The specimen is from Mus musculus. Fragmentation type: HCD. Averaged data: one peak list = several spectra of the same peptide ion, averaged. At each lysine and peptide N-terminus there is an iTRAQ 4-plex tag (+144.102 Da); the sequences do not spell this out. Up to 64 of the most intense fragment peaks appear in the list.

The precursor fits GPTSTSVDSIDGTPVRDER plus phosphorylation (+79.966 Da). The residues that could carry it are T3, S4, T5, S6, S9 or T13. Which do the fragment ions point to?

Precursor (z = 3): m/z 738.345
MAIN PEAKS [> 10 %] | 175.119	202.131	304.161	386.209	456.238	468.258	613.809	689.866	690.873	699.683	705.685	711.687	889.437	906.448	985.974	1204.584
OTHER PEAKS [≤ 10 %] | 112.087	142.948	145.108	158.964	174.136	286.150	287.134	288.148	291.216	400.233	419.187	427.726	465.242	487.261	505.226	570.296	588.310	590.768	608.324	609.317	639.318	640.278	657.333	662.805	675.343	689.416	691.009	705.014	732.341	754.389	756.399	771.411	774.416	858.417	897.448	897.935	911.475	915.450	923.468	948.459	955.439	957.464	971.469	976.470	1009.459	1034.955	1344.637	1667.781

The site is T13, that is, GPTSTSVDSIDGT[Phospho]PVRDER. The ion evidence from y8^2 at 505.226, b9 at 976.470 and b11 at 1204.584 matches a modified T13 and not a modification on S9. The site that agrees with y8^2 at 505.226, b6 at 675.343 and b11 at 1204.584 is T13 and not S6. The assignment to T13 agrees with y8^2 at 505.226, b6 at 675.343 and b11 at 1204.584, while the assignment to T5 does not.

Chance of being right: 0.99
Peak labels: imm(R-NH3) 112.087 | whole tag 145.108 | a1 174.136 | y1 175.119 | b1 202.131 | y2-H2O 286.150 | y2-NH3 287.134 | y4^2 288.148 | y2 304.161 | y6^2 386.209 | b3 400.233 | y3 419.187 | y7-H3PO4^2 427.726 | y8-H3PO4^2 456.238 | int. PVRD 468.258 | b4 487.261 | y8^2 505.226 | b5-H2O 570.296 | b5 588.310 | y11-H3PO4^2 613.809 | b6-H2O 657.333 | y11^2 662.805 | b6 675.343 | p-H3PO4^3 705.685 | p-H2O^3 732.341 | y6-NH3 754.389 | b7-H2O 756.399 | y6 771.411 | b7 774.416 | y16-H3PO4^2 858.417 | b8 889.437 | b17-H3PO4^2 906.448 | y8-H3PO4 911.475 | b17^2 955.439 | y18-H3PO4^2 957.464 | b9 976.470 | b11 1204.584 | b13-H3PO4 1344.637